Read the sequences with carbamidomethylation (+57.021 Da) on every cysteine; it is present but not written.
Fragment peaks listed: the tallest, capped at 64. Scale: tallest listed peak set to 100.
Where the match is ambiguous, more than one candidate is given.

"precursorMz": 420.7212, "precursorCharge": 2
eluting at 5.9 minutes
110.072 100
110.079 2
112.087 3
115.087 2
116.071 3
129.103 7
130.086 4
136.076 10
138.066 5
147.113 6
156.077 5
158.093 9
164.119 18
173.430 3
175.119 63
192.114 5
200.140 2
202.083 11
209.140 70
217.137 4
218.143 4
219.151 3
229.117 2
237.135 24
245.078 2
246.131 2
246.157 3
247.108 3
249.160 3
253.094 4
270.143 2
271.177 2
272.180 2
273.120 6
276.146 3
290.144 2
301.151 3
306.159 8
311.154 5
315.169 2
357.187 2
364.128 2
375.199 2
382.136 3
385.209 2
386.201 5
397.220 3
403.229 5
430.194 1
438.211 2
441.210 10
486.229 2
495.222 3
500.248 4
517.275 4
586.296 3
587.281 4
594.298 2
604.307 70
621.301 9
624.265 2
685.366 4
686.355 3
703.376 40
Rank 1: HVSNLDR
Posterior probability: 99%
PTMs: none | Molecular formula: C34H57N13O12 | Calculated mass: 839.4250 Da | Precursor error: +3.4 ppm | Intensity explained: 75% | Bonds covered: 6 of 6
Assigned peaks:
H immonium 110.072
R-NH3 immonium 112.087
y1-NH3 158.093
y1 175.119
int. SN 202.083
a2 209.140
int. LD 229.117
b2 237.135
y2-NH3 273.120
y2 290.144
int. VSN 301.151
b3-H2O 306.159
int. SNL 315.169
y3-NH3 386.201
y3 403.229
int. SNLD 430.194
b4 438.211
y4-NH3 500.248
y4 517.275
y5-H2O 586.296
y5-NH3 587.281
y5 604.307
y6-H2O 685.366
y6-NH3 686.355
y6 703.376

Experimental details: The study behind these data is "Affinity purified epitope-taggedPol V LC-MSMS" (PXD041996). The analysed material came from Arabidopsis thaliana. The sample: strain: T87 cell line; material: cultured cells; genotype: stably expressing 3xFLAG-10xHis-NRPE1 and GFP; extract: anti-FLAG affinity purified Pol V complex; medium: JPL3 medium. Peptides were produced with trypsin as the protease. Spectra were acquired by HCD fragmentation; the instrument was Q Exactive.